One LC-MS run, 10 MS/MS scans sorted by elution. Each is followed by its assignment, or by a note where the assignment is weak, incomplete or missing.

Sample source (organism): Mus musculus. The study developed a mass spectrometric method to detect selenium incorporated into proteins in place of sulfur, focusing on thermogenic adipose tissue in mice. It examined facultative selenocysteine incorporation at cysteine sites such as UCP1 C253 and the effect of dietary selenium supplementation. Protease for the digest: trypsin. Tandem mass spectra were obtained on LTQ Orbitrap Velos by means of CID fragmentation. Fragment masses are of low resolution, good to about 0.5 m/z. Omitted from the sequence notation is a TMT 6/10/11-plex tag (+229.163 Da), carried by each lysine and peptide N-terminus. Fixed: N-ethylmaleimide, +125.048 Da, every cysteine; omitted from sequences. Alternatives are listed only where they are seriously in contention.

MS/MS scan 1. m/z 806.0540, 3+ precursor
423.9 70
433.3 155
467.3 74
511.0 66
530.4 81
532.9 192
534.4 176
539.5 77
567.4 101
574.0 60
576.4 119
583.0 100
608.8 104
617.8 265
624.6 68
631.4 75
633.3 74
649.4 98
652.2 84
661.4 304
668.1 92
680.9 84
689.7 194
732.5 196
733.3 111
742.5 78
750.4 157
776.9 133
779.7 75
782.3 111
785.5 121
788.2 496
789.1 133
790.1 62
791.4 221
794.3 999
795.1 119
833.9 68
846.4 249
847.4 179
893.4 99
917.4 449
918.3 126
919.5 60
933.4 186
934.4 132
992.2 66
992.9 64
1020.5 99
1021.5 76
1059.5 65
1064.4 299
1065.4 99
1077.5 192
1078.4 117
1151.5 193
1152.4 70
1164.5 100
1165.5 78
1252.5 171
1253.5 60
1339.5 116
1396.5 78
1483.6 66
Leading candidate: SCSGVEFSTSGSS(-18.01)NTDTGK (medium); alternatively SCSGVEFSTSGSSNT(-18.01)DTGK (very low); alternatively SCSGVEFSTSGSSNTD(-18.01)TGK (very low)
The site of the modification is ambiguous.
Protein match: Non-selective voltage-gated ion channel VDAC2 (Vdac2, Q60930)
Assigned peaks under the best match: [(433.3, "y2"), (534.4, "y3"), (649.4, "y4"), (750.4, "y5"), (933.4, "y7"), (467.3, "y7(2+)"), (1020.5, "y8"), (511.0, "y8(2+)"), (1077.5, "y9"), (539.5, "y9(2+)"), (1164.5, "y10"), (583.0, "y10(2+)"), (633.3, "y11(2+)"), (893.4, "y16(2+)"), (788.2, "b5"), (917.4, "b6"), (1064.4, "b7"), (532.9, "b7(2+)"), (1151.5, "b8"), (576.4, "b8(2+)"), (1252.5, "b9"), (1339.5, "b10"), (1396.5, "b11"), (1483.6, "b12"), (742.5, "b12(2+)"), (776.9, "b13(2+)"), (833.9, "b14(2+)"), (992.2, "b17(2+)"), (631.4, "y4-H2O"), (732.5, "y5-H2O"), (846.4, "y6-H2O"), (1059.5, "y9-H2O"), (530.4, "y9-H2O(2+)"), (617.8, "b9-H2O(2+)"), (661.4, "b10-H2O(2+)"), (789.1, "b5 isotope"), (918.3, "b6 isotope"), (934.4, "y7 isotope"), (1021.5, "y8 isotope"), (1065.4, "b7 isotope"), (1078.4, "y9 isotope"), (1152.4, "b8 isotope"), (1165.5, "y10 isotope"), (1253.5, "b9 isotope")]

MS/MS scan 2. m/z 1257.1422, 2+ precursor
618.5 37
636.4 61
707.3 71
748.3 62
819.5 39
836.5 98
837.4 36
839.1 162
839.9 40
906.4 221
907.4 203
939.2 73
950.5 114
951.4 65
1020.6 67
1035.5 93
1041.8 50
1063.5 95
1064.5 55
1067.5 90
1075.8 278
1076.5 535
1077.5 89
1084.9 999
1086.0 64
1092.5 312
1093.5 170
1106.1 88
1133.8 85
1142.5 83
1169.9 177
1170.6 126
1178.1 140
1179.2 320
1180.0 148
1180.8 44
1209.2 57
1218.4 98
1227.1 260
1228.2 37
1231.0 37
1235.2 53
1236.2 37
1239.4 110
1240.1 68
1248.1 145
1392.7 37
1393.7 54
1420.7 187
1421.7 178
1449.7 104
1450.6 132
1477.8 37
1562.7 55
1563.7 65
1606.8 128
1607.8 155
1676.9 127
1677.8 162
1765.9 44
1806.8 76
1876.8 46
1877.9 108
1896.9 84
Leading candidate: DQYAEN(+0.98)LKGESAMWQQR (low); alternatively DQYAENLKGESAMWQQR picked at isotope +1 (low)
Either deamidation, or the instrument picked a heavier isotope.
Protein match: Golgin subfamily A member 2 (Golga2, Q921M4)
Assigned peaks under the best match: [(748.3, "y5"), (906.4, "y7"), (1035.5, "y8"), (1092.5, "y9"), (1449.7, "y10"), (1562.7, "y11"), (1677.8, "y12"), (1806.8, "y13"), (1877.9, "y14"), (1084.9, "y16(2+)"), (636.4, "b3"), (707.3, "b4"), (836.5, "b5"), (951.4, "b6"), (1064.5, "b7"), (1421.7, "b8"), (1607.8, "b10"), (1765.9, "b12"), (1896.9, "b13"), (1106.1, "b15(2+)"), (1076.5, "y16-H2O(2+)"), (1676.9, "b11-H2O"), (1393.7, "a8"), (1248.1, "parent-H2O(2+)"), (837.4, "b5 isotope"), (1093.5, "y9 isotope"), (1563.7, "y11 isotope")]

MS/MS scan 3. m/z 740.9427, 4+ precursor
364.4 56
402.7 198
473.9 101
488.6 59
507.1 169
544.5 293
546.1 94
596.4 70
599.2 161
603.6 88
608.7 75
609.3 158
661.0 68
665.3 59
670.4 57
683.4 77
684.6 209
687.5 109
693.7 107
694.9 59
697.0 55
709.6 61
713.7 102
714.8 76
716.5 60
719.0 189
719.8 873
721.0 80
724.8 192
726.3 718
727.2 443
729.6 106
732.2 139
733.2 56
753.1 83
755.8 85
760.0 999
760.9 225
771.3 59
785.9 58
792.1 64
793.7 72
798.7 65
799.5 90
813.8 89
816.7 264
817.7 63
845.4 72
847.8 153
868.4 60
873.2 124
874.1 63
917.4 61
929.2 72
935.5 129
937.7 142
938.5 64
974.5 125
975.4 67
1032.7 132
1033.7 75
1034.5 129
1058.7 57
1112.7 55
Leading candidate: ESQISAEIELLPTN(+0.98)DKKK (fairly high)
Modifications: deamidation on N14
Bonds covered: 9 of 17
Protein match: AP-2 complex subunit mu (Ap2m1, P84091)
Assigned peaks: [(603.6, "y4(2+)"), (661.0, "y5(2+)"), (760.0, "y7(2+)"), (816.7, "y8(2+)"), (873.2, "y9(2+)"), (937.7, "y10(2+)"), (1058.7, "y12(2+)"), (687.5, "b4"), (845.4, "b6"), (974.5, "b7"), (609.3, "b9(2+)"), (665.3, "b10(2+)"), (716.5, "y2-NH3"), (670.4, "b4-NH3"), (975.4, "b7 isotope")]

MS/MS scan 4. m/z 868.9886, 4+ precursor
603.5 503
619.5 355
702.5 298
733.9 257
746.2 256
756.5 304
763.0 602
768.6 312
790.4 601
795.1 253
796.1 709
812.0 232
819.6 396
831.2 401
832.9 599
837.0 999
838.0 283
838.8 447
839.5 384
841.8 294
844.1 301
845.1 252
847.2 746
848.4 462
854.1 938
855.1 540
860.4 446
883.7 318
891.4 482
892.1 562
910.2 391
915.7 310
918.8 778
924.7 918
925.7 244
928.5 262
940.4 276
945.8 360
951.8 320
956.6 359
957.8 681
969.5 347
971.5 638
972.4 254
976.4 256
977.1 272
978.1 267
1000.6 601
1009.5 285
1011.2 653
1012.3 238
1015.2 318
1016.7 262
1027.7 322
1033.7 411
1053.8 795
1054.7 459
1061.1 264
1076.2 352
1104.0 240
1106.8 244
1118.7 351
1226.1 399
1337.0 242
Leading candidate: RLEVAD(-18.01)GGLDSAELATQLGVEHQAVVGAVK (very low); alternatively RLEVADGGLD(-18.01)SAELATQLGVEHQAVVGAVK (very low); alternatively RLE(-18.01)VADGGLDSAELATQLGVEHQAVVGAVK (very low)
The site of the modification is ambiguous.
Assigned peaks under the best match: [(603.5, "y4"), (702.5, "y5"), (1000.6, "y8"), (918.8, "y16(2+)"), (1118.7, "y20(2+)"), (746.2, "y20(3+)"), (860.4, "y24(3+)"), (1009.5, "b8"), (619.5, "b10(2+)"), (763.0, "b13(2+)"), (819.6, "b14(2+)"), (969.5, "b17(2+)"), (1104.0, "b20(2+)"), (1337.0, "b24(2+)")]

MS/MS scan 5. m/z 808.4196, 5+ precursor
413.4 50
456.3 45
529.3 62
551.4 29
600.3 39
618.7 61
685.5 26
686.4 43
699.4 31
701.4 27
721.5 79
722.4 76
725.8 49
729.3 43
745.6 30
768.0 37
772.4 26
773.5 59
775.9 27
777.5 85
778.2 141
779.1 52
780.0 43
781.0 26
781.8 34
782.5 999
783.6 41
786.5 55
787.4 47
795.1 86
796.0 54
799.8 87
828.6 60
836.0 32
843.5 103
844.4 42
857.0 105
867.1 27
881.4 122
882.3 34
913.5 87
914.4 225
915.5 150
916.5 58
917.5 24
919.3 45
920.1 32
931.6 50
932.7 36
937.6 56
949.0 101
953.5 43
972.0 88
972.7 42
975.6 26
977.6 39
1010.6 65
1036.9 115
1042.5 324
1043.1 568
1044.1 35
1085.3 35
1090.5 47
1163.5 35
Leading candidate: LLQDSGAPDGTLNIIHGQHDAVNFICDHPDIK picked at isotope +1 (very low); alternatively LLQDSGAPDGTLNIIHGQHDAVN(+0.98)FICDHPDIK (very low); alternatively LLQDSGAPDGTLN(+0.98)IIHGQHDAVNFICDHPDIK (very low); alternatively LLQDSGAPDGTLNIIHGQ(+0.98)HDAVNFICDHPDIK (very low)
Assigned peaks under the best match: [(701.4, "y4"), (953.5, "y6"), (456.3, "b2"), (699.4, "b4"), (786.5, "b5"), (843.5, "b6"), (914.4, "b7"), (795.1, "b21(3+)"), (1163.5, "y7-H2O"), (844.4, "b6 isotope"), (915.5, "b7 isotope")]

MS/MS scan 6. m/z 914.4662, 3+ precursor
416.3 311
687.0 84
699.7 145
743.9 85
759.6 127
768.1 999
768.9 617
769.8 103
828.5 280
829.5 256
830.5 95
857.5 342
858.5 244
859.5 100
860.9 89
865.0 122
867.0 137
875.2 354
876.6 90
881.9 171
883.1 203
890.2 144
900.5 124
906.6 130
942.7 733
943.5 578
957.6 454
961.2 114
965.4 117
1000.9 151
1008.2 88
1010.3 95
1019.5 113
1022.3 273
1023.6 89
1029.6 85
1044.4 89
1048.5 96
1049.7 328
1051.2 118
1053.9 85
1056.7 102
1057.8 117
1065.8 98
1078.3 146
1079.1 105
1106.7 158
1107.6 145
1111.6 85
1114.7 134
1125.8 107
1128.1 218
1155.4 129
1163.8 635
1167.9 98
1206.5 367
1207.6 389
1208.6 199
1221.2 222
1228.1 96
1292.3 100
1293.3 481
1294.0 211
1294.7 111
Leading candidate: ADVLN(+0.98)DAYDSANRYDELVAGALR (low); alternatively ADVLNDAYDSAN(+0.98)RYDELVAGALR (very low)
The site of the modification is ambiguous.
Assigned peaks under the best match: [(828.5, "y8"), (943.5, "y9"), (1106.7, "y10"), (768.1, "y14(2+)"), (942.7, "y17(2+)"), (1057.8, "y19(2+)"), (1221.2, "y22(2+)"), (1207.6, "b9"), (1294.7, "b10"), (957.6, "b15(2+)"), (1022.3, "b16(2+)"), (1128.1, "b18(2+)"), (416.3, "y4 or b2"), (1163.8, "y21(2+) or b19(2+)"), (1208.6, "b9 isotope")]

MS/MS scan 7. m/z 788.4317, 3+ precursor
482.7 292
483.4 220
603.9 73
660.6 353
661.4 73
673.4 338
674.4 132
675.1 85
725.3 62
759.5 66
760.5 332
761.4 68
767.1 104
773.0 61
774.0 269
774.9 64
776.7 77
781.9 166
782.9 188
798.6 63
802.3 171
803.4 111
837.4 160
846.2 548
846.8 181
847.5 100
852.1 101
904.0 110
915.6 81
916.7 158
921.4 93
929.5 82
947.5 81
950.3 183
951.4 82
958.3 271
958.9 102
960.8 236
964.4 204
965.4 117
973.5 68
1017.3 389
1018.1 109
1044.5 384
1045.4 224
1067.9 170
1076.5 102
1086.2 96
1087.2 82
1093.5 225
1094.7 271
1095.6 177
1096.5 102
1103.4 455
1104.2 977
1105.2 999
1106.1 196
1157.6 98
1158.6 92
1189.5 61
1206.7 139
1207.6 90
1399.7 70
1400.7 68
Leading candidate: TLNDELEIIEGMKFD(-18.01)R (medium)
Assigned peaks: [(964.4, "y6"), (482.7, "y6(2+)"), (1093.5, "y7"), (1206.7, "y8"), (603.9, "y8(2+)"), (660.6, "y9(2+)"), (725.3, "y10(2+)"), (781.9, "y11(2+)"), (846.2, "y12(2+)"), (904.0, "y13(2+)"), (1017.3, "y15(2+)"), (673.4, "b4"), (802.3, "b5"), (915.6, "b6"), (1044.5, "b7"), (1157.6, "b8"), (1399.7, "b10"), (973.5, "b13(2+)"), (947.5, "y6-NH3"), (1076.5, "y7-NH3"), (1086.2, "b15-H2O(2+)"), (674.4, "b4 isotope"), (803.4, "b5 isotope"), (965.4, "y6 isotope"), (1045.4, "b7 isotope"), (1207.6, "y8 isotope"), (1400.7, "b10 isotope")]

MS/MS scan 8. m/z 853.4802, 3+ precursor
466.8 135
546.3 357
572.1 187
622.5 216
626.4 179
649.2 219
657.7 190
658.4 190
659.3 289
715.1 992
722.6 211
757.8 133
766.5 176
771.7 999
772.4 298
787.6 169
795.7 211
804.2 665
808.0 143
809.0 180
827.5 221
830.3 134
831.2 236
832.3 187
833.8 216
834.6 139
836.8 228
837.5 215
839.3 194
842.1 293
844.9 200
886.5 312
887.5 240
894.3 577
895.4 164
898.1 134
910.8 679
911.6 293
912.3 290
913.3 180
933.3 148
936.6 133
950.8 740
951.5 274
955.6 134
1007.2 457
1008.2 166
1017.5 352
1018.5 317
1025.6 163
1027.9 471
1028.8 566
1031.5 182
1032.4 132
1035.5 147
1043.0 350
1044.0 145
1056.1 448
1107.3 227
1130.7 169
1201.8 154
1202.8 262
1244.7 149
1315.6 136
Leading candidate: EKFS(-18.01)PLTANLMNLLAENGR (low); alternatively E(-18.01)KFSPLTANLMNLLAENGR (very low)
The site of the modification is ambiguous.
Protein match: ATP synthase peripheral stalk subunit OSCP, mitochondrial (Atp5po, Q9DB20)
Assigned peaks under the best match: [(546.3, "y5"), (659.3, "y6"), (772.4, "y7"), (886.5, "y8"), (1017.5, "y9"), (1130.7, "y10"), (1244.7, "y11"), (1315.6, "y12"), (466.8, "b4(2+)"), (572.1, "b6(2+)"), (622.5, "b7(2+)"), (715.1, "b9(2+)"), (771.7, "b10(2+)"), (894.3, "b12(2+)"), (950.8, "b13(2+)"), (1007.2, "b14(2+)"), (1043.0, "b15(2+)"), (1107.3, "b16(2+)")]

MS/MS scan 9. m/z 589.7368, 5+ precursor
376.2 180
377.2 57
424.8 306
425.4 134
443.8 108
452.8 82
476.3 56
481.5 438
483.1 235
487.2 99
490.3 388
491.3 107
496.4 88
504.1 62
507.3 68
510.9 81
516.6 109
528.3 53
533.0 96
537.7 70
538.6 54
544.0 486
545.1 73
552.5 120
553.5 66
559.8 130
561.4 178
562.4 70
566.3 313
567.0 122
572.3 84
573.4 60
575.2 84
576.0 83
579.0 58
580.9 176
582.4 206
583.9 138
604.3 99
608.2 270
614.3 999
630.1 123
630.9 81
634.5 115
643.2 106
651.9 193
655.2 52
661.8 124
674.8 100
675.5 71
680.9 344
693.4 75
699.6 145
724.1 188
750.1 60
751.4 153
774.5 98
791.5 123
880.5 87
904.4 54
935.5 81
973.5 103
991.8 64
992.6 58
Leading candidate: MTLDTLSIYETPSMGLLDKK picked at isotope +1 (high)
Modifications: only the fixed ones
Bonds covered: 12 of 19
Protein match: Eukaryotic translation initiation factor 3 subunit B (Eif3b, Q8JZQ9)
Assigned peaks: [(376.2, "y1"), (424.8, "y3(2+)"), (481.5, "y4(2+)"), (566.3, "y6(2+)"), (675.5, "y8(2+)"), (724.1, "y9(2+)"), (774.5, "y10(2+)"), (614.3, "y12(3+)"), (680.9, "y14(3+)"), (575.2, "b3"), (791.5, "b5"), (904.4, "b6"), (935.5, "b15(2+)"), (973.5, "b7-H2O"), (377.2, "y1 isotope")]

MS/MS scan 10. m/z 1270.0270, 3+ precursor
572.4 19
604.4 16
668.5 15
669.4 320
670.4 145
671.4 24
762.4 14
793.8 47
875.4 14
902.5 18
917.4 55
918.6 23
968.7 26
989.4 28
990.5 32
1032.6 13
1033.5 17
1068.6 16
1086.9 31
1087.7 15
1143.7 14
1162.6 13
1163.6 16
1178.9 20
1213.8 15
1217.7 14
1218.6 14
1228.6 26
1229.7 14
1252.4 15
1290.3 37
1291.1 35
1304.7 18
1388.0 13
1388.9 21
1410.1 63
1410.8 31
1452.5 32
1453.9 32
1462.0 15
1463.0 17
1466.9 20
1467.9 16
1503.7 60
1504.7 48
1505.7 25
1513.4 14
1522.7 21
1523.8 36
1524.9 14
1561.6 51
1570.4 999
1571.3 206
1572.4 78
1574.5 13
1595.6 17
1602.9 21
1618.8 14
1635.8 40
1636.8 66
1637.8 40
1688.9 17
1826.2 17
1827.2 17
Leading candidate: no peptide assigned